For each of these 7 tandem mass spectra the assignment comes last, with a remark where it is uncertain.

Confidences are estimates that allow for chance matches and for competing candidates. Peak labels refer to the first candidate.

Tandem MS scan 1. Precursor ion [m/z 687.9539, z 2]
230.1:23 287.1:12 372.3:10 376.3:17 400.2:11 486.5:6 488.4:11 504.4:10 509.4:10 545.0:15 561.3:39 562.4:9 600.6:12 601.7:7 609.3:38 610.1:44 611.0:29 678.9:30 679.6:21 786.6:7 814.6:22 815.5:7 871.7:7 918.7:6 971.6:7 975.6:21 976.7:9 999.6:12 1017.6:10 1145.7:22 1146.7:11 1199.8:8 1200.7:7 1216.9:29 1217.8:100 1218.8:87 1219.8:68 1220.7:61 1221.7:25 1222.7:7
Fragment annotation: y1 +K(+229.16) (376.3), y3 +GA (504.4), y4 +G (561.3), y5 +K(+229.16) (918.7), y6 +G (975.6), y6^2+ (488.4), y7^2+ +L (545.0), b1 +(+229.16)-G (287.1), b2 +L (400.2), b4 +GK(+229.16) (814.6), b5 +G (871.7), b7 +GA (999.6), y3-H2O (486.5), a2 (372.3), a4 (786.6), a7 (971.6), p-H2O^2+ (678.9), y4 iso1 (562.4), b4 iso1 (815.5), y6 iso1 (976.7)
Sequence: (+229.16)-GLGK(+229.16)GGAK(+229.16)
Match confidence: 0.99

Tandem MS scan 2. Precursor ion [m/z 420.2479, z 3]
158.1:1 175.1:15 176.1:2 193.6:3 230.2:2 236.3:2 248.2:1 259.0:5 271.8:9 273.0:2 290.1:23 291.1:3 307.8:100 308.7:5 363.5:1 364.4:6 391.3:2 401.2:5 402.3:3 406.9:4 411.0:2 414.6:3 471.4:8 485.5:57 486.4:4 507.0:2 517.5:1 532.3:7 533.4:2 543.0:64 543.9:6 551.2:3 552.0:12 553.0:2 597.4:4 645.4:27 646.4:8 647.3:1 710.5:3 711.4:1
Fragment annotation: y1 +R (175.1), y2 +D (290.1), b9^2+ (485.5), b10^2+ +D (543.0), y4-NH3 (401.2)
Sequence: (+229.16)-GVSAVVVGADR
Match confidence: 0.90

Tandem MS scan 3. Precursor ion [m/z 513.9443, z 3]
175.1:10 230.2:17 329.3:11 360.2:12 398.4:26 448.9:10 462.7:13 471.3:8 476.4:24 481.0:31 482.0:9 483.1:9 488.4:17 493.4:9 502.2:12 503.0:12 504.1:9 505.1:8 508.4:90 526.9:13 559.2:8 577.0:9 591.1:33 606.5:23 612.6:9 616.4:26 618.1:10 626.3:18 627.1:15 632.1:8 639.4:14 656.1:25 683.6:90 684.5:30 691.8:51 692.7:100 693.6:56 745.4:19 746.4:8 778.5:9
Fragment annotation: y1 +R (175.1), y3 +AN (360.2), y4 +Q (488.4), y5 +A (559.2), y6 +G (616.4), y7 +E (745.4), y10^2+ +FYR (606.5), b1 +(+229.16)-V (329.3), b2 +F (476.4), b3 +Y (639.4), b4^2+ +R (398.4), b7^2+ +EGA (526.9), b8^2+ +Q (591.1), b9^2+ +A (626.3), b10^2+ +N (683.6), y4-NH3 (471.3), b4-NH3 (778.5), y7 iso1 (746.4)
Sequence: (+229.16)-VFYREGAQANR
Match confidence: 0.99

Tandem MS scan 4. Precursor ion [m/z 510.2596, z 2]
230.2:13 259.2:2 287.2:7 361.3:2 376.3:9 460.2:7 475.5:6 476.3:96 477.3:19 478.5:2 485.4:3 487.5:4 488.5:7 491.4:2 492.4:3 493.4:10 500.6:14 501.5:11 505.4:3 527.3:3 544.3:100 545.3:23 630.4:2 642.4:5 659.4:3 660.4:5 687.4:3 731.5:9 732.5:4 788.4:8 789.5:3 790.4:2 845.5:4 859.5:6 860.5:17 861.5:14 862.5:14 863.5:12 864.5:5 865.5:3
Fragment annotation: y5 (544.3), b1 +(+229.16)-M (361.3), b2 +D (476.3), b4 +PN (687.4), b5 +T (788.4), b6 +G (845.5), y5-NH3 (527.3), y6-NH3 (642.4), b2 iso1 (477.3), b5 iso1 (789.5)
Sequence: (+229.16)-MDPNTGR
Match confidence: 0.80

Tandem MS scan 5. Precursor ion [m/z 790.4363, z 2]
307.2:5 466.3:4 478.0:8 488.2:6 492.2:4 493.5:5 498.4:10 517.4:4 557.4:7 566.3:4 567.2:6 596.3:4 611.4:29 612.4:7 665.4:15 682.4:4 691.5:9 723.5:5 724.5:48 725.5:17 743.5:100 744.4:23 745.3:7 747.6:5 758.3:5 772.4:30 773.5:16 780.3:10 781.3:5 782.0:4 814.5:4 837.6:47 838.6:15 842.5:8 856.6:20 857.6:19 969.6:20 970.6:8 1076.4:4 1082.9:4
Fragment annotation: y5 (517.4), y7 +PE (743.5), y8 +L (856.6), y9 +L (969.6), b5 (498.4), b6 +L (611.4), b7 +L (724.5), b8 +L (837.6), b6 iso1 (612.4), b7 iso1 (725.5), y7 iso1 (744.4), b8 iso1 (838.6), y9 iso1 (970.6)
Sequence: (+42.01)-AEAALLLLPEAAAER
Match confidence: 0.85

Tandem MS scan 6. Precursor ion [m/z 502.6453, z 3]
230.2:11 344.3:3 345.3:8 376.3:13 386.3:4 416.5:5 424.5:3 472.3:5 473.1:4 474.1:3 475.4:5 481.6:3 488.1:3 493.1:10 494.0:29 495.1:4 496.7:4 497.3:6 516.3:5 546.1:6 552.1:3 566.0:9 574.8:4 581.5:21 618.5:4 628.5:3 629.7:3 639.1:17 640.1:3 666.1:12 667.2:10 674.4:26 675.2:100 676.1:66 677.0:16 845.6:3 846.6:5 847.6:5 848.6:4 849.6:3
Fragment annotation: y1 +K(+229.16) (376.3), y6^2+ (546.1), y7^2+ +A (581.5), b1 +(+229.16)-D (345.3), b5 (674.4), b6^2+ +K(+229.16) (516.3), b7^2+ +V (566.0)
Sequence: (+229.16)-DASGNK(+229.16)VK(+229.16)
Match confidence: 0.85

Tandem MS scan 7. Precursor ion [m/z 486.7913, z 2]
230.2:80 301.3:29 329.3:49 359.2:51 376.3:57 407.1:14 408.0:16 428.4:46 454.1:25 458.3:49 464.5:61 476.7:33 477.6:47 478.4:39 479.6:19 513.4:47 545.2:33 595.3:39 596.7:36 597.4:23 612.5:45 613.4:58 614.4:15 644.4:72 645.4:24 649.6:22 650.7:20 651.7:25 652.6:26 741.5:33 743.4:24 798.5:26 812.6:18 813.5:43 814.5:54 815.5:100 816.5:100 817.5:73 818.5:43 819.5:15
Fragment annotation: y5 (545.2), y6 +V (644.4), b1 +(+229.16)-V (329.3), b2 +V (428.4), b4 +GQ (613.4), b5 +Q (741.5), b6 +G (798.5), a1 (301.3), p-H2O^2+ (477.6), b4 iso1 (614.4), y6 iso1 (645.4)
Sequence: (+229.16)-VVGQQGR
Match confidence: 0.80

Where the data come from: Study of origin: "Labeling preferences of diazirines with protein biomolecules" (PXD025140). The sample comes from Homo sapiens. For digestion, trypsin was used. The instrument was Orbitrap Fusion, and the fragmentation method was CID. Low-resolution MS/MS; allow 0.5 m/z on fragment masses.